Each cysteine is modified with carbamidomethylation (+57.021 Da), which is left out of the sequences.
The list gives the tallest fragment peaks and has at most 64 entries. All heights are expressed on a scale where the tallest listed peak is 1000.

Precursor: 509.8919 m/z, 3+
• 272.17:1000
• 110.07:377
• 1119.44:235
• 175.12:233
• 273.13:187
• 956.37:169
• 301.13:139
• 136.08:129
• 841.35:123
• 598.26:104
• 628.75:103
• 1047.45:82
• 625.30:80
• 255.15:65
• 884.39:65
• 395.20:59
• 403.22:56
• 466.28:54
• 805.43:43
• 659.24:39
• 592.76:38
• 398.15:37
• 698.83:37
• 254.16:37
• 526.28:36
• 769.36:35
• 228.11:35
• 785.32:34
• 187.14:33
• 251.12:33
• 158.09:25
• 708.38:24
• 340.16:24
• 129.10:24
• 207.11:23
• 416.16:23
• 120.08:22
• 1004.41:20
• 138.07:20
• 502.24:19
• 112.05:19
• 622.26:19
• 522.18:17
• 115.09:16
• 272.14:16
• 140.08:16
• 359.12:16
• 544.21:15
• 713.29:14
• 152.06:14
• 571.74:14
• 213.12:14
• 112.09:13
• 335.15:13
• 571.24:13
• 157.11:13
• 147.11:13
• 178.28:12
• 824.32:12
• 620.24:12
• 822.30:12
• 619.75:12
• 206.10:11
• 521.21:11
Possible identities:
#1 HYDQDYYRDPR: 99%
Modified residues: none
Elemental formula: C67H90N20O22
Calculated monoisotopic mass: 1526.6539 Da
Share of listed intensity explained: 63%
Backbone bonds with an ion: 8 of 10
Source protein: Msx2-interacting protein (Spen, Q62504)
Taxon: Mus musculus
Order not fixed by the main ion series: H1-Y2, Y7-R8
Identified fragments:
- y(2), 272.17
- imm. H, 110.07
- y(1), 175.12
- a(2), 273.13
- b(2), 301.13
- imm. Y, 136.08
- int DYYR, 598.26
- b(9)^2, 628.75
- y(2)-NH3, 255.15
- b(5), 659.24
- b(3)-H2O, 398.15
- y(2)-H2O, 254.16
- y(4)-NH3, 526.28
- y(1)-NH3, 158.09
- b(3), 416.16
- int YDQD, 522.18
- int RD, 272.14
- int DQD, 359.12
- b(4), 544.21
- b(8)^2 isotope, 571.74
- imm. R-NH3, 112.09
- b(8)^2, 571.24
- y(1)-H2O, 157.11
- b(9)-H2O^2 isotope, 620.24
- b(6), 822.30
- b(9)-H2O^2, 619.75

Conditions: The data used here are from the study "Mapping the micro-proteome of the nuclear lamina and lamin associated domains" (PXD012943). Source species: Mus musculus. The proteins were cleaved with trypsin. Spectra were recorded on LTQ Orbitrap using HCD fragmentation.